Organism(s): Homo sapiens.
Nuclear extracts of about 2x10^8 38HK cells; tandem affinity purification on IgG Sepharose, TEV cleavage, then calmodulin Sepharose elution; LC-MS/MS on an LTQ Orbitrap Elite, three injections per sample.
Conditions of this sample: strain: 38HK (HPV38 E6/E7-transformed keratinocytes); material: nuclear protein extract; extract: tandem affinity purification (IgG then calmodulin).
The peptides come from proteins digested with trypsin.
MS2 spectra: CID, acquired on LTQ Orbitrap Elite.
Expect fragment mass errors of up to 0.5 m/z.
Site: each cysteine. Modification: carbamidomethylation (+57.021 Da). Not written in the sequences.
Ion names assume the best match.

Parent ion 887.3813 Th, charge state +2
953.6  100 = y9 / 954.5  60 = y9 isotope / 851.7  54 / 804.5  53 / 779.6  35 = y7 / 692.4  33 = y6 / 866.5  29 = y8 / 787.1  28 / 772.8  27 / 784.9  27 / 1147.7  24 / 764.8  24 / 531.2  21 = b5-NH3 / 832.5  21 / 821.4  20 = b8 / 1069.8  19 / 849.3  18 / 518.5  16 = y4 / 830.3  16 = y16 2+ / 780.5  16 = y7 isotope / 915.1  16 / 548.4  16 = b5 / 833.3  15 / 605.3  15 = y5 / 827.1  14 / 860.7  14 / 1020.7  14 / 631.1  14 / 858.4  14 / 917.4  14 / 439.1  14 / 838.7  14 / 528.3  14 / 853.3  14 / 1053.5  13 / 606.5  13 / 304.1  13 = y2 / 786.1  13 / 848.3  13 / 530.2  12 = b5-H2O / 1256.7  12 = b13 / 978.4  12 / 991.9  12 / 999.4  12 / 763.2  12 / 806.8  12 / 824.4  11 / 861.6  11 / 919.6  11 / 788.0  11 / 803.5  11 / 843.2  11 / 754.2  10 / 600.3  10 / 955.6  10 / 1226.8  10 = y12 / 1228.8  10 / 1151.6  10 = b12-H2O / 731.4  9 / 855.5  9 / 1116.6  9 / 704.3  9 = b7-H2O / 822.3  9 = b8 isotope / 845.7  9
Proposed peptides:
1. DNCSASSVSSSSSTLER (99%)
Mods: only the fixed ones
Molecular formula: C66H112N22O33S
Bond coverage: 9 of 16
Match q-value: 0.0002
From protein: FH1/FH2 domain-containing protein 3 (FHOD3, Q2V2M9)
Location: 623-639
Protein's organism: Homo sapiens
Precursor neutral mass: 1772.748 Da